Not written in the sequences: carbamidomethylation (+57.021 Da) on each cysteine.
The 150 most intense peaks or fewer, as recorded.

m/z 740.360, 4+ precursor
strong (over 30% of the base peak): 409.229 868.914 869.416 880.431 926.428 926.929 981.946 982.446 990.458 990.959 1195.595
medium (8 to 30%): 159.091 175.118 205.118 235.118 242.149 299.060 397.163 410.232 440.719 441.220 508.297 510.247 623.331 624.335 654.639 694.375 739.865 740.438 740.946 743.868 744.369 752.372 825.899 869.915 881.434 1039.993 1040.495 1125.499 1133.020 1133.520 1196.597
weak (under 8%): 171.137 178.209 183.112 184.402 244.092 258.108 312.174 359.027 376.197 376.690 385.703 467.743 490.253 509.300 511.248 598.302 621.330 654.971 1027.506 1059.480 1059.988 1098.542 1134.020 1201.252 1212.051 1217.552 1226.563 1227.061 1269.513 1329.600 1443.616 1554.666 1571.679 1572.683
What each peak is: {"175.118": "y1", "312.174": "y2", "409.229": "y3", "205.118": "y3 2+", "508.297": "y4", "694.375": "y5", "1027.506": "y8", "1098.542": "y9", "1195.595": "y10", "598.302": "y10 2+", "743.868": "y13 2+", "868.914": "y15 2+", "926.428": "y16 2+", "990.458": "y17 2+", "1039.993": "y18 2+", "397.163": "b3", "510.247": "b4", "623.331": "b5", "752.372": "b6", "376.690": "b6 2+", "880.431": "b7", "440.719": "b7 2+", "490.253": "b8 2+", "1059.480": "b19 2+", "1133.020": "b20 2+", "981.946": "y17-NH3 2+", "1217.552": "b21-NH3 2+", "235.118": "int. PH", "244.092": "int. QD", "258.108": "int. EQ", "159.091": "W immonium", "410.232": "y3 13C", "441.220": "b7 2+ 13C", "509.300": "y4 13C", "511.248": "b4 13C", "624.335": "b5 13C", "744.369": "y13 2+ 13C", "869.416": "y15 2+ 13C", "869.915": "y15 2+ 13C2", "881.434": "b7 13C", "926.929": "y16 2+ 13C", "982.446": "y17-NH3 2+ 13C", "990.959": "y17 2+ 13C", "1040.495": "y18 2+ 13C", "1059.988": "b19 2+ 13C", "1133.520": "b20 2+ 13C", "1134.020": "b20 2+ 13C2", "1196.597": "y10 13C"}
Sequence: MQHLLEQVQDSYGPHPAGEFWVPHR 99%
Modified residues: none
Formula: C134H192N38O37S
Monoisotopic mass: 2957.4031 Da
Intensity explained: 84%
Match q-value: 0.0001
From protein: Acyltransferase family protein (MSMEG_6409, A0R634)
Neutral mass: 2957.411 Da
Residues the ladder does not order: M1-H3, S11-Y12, G13-H15, G18-E19

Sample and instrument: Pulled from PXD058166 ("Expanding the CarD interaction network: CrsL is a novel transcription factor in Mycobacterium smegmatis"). The origin of the sample is Mycolicibacterium smegmatis. Digestion: trypsin. Acquired on Orbitrap Fusion Lumos with HCD.